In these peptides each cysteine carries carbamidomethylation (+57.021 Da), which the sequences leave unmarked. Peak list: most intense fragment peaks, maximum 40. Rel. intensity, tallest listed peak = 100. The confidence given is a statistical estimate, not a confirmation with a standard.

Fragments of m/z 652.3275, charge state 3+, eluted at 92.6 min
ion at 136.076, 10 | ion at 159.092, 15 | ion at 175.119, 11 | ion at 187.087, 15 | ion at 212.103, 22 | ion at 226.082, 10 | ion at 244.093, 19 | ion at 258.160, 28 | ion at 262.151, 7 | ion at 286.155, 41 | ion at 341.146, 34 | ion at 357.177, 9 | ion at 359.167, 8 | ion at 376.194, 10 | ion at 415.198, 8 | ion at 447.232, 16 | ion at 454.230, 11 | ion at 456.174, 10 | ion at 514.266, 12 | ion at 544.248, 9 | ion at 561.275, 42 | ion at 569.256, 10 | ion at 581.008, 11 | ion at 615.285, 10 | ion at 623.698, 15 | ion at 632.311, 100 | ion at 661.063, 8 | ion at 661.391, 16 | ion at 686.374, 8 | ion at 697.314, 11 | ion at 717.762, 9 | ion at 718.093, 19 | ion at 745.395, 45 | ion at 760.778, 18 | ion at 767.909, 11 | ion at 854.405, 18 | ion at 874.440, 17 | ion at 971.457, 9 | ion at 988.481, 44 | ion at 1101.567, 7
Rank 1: VWLDPNEINEIANANSR (confident)
Modifications: none; Theoretical neutral mass: 1953.9545 Da; Bond coverage: 12 of 16; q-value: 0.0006; Residues whose order the peaks leave open: V1-W2, L3-D4, P5-E7
Labelled peaks: immonium W 159.092; y1 175.119; internal-PN 212.103; internal-NE-H2O 226.082; internal-NE 244.093; a2 258.160; y2 262.151; b2 286.155; internal-PNE 341.146; internal-NEI 357.177; y3-NH3 359.167; y3 376.194; internal-WLD 415.198; y4 447.232; internal-PNEI 454.230; internal-DPNE 456.174; b4 514.266; y5-NH3 544.248; y5 561.275; y6-NH3 615.285; y6 632.311; internal-PNEINE 697.314; y7 745.395; b7 854.405; y8 874.440; y9-NH3 971.457; y9 988.481; y10 1101.567

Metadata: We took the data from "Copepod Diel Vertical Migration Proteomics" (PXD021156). Sample details: organism: Pleuromamma xiphias; material: whole body (single copepod); setting: open ocean, subtropical Atlantic, plankton tow. Digestion protease: trypsin. Fragmentation was carried out by HCD, with Q Exactive as the instrument.